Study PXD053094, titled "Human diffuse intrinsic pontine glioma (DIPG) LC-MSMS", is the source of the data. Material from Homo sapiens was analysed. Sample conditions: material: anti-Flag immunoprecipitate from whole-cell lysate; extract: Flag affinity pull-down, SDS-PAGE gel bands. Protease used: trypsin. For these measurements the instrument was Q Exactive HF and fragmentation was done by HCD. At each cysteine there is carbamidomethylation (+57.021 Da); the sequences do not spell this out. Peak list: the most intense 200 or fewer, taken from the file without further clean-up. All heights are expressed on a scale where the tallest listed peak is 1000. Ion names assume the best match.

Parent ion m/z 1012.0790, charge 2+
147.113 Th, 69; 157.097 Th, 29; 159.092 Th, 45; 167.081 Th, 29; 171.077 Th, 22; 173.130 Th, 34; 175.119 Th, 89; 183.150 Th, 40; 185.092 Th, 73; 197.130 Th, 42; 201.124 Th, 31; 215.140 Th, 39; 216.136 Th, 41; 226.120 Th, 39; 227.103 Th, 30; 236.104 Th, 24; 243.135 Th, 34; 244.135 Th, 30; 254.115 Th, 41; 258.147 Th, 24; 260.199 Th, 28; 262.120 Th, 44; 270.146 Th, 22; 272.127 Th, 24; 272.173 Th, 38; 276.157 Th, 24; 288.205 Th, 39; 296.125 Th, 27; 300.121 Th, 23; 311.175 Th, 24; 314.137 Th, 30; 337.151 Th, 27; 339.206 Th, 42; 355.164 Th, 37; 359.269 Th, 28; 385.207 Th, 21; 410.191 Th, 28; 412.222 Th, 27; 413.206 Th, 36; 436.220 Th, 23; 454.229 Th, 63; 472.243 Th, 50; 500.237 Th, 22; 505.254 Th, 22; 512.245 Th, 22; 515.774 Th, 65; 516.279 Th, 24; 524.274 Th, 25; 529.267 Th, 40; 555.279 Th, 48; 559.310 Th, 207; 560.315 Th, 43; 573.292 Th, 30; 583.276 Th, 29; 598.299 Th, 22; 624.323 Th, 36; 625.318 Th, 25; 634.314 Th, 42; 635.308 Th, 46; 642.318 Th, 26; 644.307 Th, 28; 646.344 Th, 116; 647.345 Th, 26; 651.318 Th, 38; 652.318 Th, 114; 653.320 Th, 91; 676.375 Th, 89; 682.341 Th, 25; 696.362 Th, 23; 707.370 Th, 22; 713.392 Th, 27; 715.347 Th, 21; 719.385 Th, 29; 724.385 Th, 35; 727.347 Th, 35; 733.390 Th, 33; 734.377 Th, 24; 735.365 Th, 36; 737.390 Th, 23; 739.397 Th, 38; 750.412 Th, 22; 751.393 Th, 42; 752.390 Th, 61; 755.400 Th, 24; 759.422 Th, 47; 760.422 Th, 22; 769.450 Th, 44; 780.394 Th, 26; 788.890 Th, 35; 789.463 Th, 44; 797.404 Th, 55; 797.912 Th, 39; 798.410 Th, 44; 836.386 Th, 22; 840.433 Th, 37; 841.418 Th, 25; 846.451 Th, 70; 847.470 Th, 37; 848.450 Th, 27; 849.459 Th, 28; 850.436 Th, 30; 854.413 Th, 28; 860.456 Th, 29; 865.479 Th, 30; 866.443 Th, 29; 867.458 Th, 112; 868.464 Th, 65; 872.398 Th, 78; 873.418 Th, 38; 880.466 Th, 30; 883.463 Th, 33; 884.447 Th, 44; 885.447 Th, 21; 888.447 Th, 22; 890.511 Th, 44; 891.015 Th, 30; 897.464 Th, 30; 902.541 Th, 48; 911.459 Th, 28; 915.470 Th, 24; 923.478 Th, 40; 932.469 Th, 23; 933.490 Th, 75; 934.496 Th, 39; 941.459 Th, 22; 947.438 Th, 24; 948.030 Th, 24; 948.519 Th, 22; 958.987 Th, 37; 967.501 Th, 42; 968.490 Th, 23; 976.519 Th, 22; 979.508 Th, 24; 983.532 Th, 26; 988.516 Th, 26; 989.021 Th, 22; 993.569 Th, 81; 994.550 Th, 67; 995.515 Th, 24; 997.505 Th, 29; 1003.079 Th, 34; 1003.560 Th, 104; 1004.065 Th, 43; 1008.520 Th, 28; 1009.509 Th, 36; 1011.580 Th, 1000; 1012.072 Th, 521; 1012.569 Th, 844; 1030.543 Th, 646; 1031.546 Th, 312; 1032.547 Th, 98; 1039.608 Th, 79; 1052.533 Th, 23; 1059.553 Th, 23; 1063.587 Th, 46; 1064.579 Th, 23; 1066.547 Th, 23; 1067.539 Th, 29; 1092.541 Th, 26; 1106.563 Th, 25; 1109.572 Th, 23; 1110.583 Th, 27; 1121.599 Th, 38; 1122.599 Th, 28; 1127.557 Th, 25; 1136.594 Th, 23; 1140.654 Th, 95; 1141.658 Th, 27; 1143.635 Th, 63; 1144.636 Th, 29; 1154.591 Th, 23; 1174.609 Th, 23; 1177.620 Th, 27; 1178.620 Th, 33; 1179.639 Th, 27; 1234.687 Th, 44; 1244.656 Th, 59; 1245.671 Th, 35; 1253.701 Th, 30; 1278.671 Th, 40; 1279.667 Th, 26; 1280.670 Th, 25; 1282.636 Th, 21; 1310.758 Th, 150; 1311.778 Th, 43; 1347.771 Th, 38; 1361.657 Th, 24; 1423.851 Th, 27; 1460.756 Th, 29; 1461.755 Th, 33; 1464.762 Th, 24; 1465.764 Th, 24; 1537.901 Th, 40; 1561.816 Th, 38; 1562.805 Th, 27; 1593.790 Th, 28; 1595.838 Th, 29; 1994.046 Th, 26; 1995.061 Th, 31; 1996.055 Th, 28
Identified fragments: 1012.57 is precursor 2+ M+1; 1012.07 is precursor 2+; 1310.76 is y12; 1003.56 is precursor-NH3 2+; 1140.65 is y10; 676.38 is y6; 175.12 is y1; 1039.61 is y9; 752.39 is b7-H2O; 902.54 is y8; 890.51 is y16 2+; 789.46 is y7; 769.45 is y14 2+; 1234.69 is b11; 1004.07 is precursor-NH3 2+ M+1; 339.21 is b3-H2O; 967.50 is b9-NH3; 216.14 is a2; 1537.90 is y14; 226.12 is b2-H2O; 288.21 is y2; 1121.60 is b10; 1347.77 is b12; 1003.08 is precursor-H2O 2+; 891.02 is y16 2+ M+1; 865.48 is b8-H2O; 227.10 is b2-NH3; 583.28 is b5-NH3; 1122.60 is b10 M+1; 713.39 is b6; 1423.85 is y13; 1141.66 is y10 M+1; 948.03 is y17 2+; 258.15 is int(IGS); 696.36 is b6-NH3
Ranked matches:
- KDLENLGLTHLIGSPFLR, probability 0.99
Bond coverage: 12 of 17
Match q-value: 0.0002
Neutral mass: 2022.143 Da
Residues whose order the peaks leave open: L3-E4, G7-L8, G13-F16